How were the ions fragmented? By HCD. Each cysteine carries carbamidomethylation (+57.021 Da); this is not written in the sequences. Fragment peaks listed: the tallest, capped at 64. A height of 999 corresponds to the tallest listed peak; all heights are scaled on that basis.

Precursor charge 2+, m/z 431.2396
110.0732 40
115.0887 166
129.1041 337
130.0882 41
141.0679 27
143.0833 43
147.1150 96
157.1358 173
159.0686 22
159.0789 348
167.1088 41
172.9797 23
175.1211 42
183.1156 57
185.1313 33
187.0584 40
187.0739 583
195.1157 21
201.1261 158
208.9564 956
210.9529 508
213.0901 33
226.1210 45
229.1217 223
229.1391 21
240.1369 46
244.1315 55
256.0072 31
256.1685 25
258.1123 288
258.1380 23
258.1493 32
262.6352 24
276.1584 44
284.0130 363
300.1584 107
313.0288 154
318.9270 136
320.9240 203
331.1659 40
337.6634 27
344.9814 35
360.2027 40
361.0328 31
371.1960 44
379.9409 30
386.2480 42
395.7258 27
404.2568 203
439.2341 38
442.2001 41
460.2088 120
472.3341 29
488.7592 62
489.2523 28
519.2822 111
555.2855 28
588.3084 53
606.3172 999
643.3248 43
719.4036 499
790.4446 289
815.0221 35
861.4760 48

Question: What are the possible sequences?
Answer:
  AAISDKEK, near certain, 99%

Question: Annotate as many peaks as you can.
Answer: y5 (606.3172); y6 (719.4036); y1-18 (129.1041); y7 (790.4446); y3 (404.2568); a2 (115.0887); int. SDKE (460.2088); y4 (519.2822); y1 (147.1150); y5-18 (588.3084); precursor (861.4760); y2 (276.1584); b2 (143.0833); y3-18 (386.2480); y1-17 (130.0882); y6^2+ (360.2027); int. SDK (331.1659); y2-18 (258.1493); y7^2+ (395.7258); b3 (256.1685)